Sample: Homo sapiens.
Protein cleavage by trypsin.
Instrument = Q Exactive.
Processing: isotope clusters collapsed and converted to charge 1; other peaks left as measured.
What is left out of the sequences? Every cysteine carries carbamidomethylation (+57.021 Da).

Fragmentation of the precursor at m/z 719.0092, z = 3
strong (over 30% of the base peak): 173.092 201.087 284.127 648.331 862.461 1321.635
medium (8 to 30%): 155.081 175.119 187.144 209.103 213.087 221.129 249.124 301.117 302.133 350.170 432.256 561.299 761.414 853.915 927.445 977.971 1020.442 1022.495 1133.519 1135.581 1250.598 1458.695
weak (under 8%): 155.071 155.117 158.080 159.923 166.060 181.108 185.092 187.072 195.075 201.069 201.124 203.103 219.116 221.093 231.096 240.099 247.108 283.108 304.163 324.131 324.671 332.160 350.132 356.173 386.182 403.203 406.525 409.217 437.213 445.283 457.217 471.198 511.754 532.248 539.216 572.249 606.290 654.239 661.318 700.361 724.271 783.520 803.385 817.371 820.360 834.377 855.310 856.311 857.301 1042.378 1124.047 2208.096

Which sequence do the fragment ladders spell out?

Given a precursor m/z of 719.0092 and a charge of 3+, the neutral mass equals 2154.006 Da.

Series: y; read from: C-terminus; start: water plus a proton (19.018):
y1 175.119: +156.101 = R
y2 304.163: +129.044 = E
y3 432.256: +128.093 = K
y4 561.299: +129.043 = E
y5 648.331: +87.032 = S
y6 761.414: +113.083 = L/I
y7 862.461: +101.047 = T
y8 1022.495: +160.034 = C(+57.02)
y9 1135.581: +113.086 = L/I
y10 1250.598: +115.017 = D
y11 1321.635: +71.037 = A
y12 1458.695: +137.060 = H
Going from the last y ion to the whole peptide (MH+): 696.32 = a gap (residues unknown)

From a start of one proton (1.007), the b ions read from the N-terminal end:
b2 201.087: +200.080 = a gap that could be A + E
b3 302.133: +101.046 = T
b 834.377: +532.244 = a gap (residues unknown)
b 1020.442: +186.065 = a gap that could be W, or A + D, or E + G
b 1133.519: +113.077 = L/I

From b 302.133, y 1458.695 and the neutral mass: 395.19 = a gap (residues unknown)

Partial sequence: <gap 200.080>T<gap 395.19>HADLCTLSEKER. Each L may be isoleucine.

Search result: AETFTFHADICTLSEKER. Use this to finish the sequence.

The gap of 200.080 is AE, calculated 200.080.
The gap of 395.19 is FTF, calculated 395.185.
Whole peptide: calculated 2154.005 Da, measured 2154.006.

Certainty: almost certain, 99%
Interpreted peaks:
173.092	a_2
201.087	b_2
648.331	y_5
1321.635	y_11
284.127	b_3-H2O
862.461	y_7
221.129	internal TF-CO
175.119	y_1
761.414	y_6
432.256	y_3
1250.598	y_10
302.133	b_3
1022.495	y_8
1458.695	y_12
249.124	internal TF
977.971	y_16^2
209.103	internal HA
1135.581	y_9
1020.442	b_9
927.445	y_15^2
213.087	internal ET-H2O
1133.519	b_10
853.915	y_14^2
561.299	y_4
350.170	internal TFT
324.131	internal HAD
332.160	internal TFT-H2O
386.182	internal TFH
187.072	internal AD
231.096	internal ET
471.198	internal FHAD
803.385	y_13^2
511.754	y_8^2
356.173	internal FHA
181.108	internal HA-CO
304.163	y_2
532.248	b_5-H2O
324.671	y_5^2
201.124	internal LS
203.103	internal ET-CO
437.213	internal HADI
834.377	b_7
661.318	y_11^2
457.217	internal TFHA